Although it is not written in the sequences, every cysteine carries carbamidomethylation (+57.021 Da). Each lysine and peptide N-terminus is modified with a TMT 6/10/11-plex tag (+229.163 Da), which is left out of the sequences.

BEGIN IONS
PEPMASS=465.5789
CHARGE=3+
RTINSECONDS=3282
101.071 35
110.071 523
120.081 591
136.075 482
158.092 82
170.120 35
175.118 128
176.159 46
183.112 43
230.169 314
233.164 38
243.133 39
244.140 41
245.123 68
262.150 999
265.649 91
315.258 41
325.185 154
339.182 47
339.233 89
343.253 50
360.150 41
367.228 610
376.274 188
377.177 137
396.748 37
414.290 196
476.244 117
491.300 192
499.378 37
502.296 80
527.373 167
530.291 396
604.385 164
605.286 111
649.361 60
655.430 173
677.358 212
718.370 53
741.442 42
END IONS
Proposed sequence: HYFIEVN(+0.98)SR - high
Monoisotopic mass: 1393.7193 Da
Precursor error: -3.2 ppm
Cleavages seen: 8 of 8
Neutral mass: 1393.715 Da
Residues whose order the peaks leave open: none
Peak annotations:
| m/z | ion |
|---|---|
| 110.07 | immonium H |
| 120.08 | immonium F |
| 136.08 | immonium Y |
| 158.09 | y1-17 |
| 175.12 | y1 |
| 230.17 | intact tag |
| 243.13 | int IE |
| 244.14 | y2-18 |
| 245.12 | y2-17 |
| 262.15 | y2 |
| 265.65 | b2^2 |
| 339.18 | b3^2 |
| 339.23 | a1 |
| 360.15 | y3-17 |
| 367.23 | b1 |
| 377.18 | y3 |
| 476.24 | y4 |
| 502.30 | a2 |
| 530.29 | b2 |
| 605.29 | y5 |
| 649.36 | a3 |
| 677.36 | b3 |
| 718.37 | y6 |

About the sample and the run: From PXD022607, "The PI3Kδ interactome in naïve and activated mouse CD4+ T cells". Sample: Mus musculus. Proteolysis was carried out with trypsin. How were the spectra acquired? On Q Exactive Plus, using HCD.